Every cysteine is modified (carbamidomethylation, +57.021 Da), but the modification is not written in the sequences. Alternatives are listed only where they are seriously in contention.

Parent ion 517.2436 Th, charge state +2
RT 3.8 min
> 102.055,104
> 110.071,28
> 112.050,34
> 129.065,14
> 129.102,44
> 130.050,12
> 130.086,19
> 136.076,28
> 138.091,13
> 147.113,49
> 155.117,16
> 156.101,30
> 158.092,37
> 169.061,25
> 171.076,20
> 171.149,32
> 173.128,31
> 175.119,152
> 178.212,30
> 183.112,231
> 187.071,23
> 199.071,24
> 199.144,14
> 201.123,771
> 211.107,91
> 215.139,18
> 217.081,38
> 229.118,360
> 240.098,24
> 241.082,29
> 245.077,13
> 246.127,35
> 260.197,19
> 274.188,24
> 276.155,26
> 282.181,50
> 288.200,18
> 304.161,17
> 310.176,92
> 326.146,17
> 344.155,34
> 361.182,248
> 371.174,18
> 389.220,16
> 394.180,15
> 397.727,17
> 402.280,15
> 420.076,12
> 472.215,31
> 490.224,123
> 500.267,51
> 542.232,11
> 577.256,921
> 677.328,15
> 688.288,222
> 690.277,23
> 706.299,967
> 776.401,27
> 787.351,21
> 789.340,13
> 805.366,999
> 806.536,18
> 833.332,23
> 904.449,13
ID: EVVESEGER (very strong)
Modified residues: none | Chemical formula: C41H68N12O19 | Intensity explained: 82% | Cleavages seen: 7 of 8 | Neutral mass: 1032.473 Da | Stretches of unproven order: E1-V2
Fragment assignments: 175.119: y1 +R; 304.161: y2 +E; 361.182: y3 +G; 490.224: y4 +E; 577.256: y5 +S; 706.299: y6 +E; 805.366: y7 +V; 229.118: b2 +EV; 158.092: y1-NH3; 344.155: y3-NH3; 472.215: y4-H2O; 688.288: y6-H2O; 787.351: y7-H2O; 394.180: y7-H2O++; 211.107: b2-H2O; 310.176: b3-H2O; 102.055: a1; 201.123: a2; 169.061: int(EG-H2O); 171.149: int(VV-CO); 187.071: int(EG); 199.071: int(ES-H2O); 199.144: int(VV); 217.081: int(ES)

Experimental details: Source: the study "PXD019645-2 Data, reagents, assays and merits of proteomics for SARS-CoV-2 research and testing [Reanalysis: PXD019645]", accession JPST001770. Protease: trypsin. Instrument = Orbitrap Fusion Lumos.